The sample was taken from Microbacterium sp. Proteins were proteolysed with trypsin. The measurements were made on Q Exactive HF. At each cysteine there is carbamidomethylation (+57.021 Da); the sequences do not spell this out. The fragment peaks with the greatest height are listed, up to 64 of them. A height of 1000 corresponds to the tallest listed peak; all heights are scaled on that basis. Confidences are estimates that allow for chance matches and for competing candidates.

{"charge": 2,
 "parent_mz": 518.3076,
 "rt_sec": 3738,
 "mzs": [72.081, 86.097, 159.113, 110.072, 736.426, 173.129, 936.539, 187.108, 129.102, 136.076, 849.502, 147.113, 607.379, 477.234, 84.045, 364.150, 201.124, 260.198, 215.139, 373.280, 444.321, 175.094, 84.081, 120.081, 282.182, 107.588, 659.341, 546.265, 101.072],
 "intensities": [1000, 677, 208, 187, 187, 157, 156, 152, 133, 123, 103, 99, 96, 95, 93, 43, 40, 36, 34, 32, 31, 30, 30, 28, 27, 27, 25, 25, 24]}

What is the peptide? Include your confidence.
VSIEYALIK
Assignment confidence: high

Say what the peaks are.
147.113: y1 | 260.198: y2 | 373.280: y3 | 444.321: y4 | 607.379: y5 | 736.426: y6 | 849.502: y7 | 936.539: y8 | 187.108: b2 | 129.102: y1-H2O | 282.182: b3-H2O | 159.113: a2 | 173.129: SI-CO internal | 201.124: SI internal | 364.150: EYA internal | 477.234: IEYA internal | 72.081: imm V | 84.045: imm E-H2O | 84.081: imm K-NH3 | 86.097: imm L/I | 136.076: imm Y

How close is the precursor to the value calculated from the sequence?
The calculated m/z equals 518.3079; accordingly, the error equals -0.5 ppm.

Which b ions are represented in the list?
b2.

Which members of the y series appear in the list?
y1, y2, y3, y4, y5, y6, y7 and y8.

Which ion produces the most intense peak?
m/z 72.081, ion imm V, the immonium ion of valine.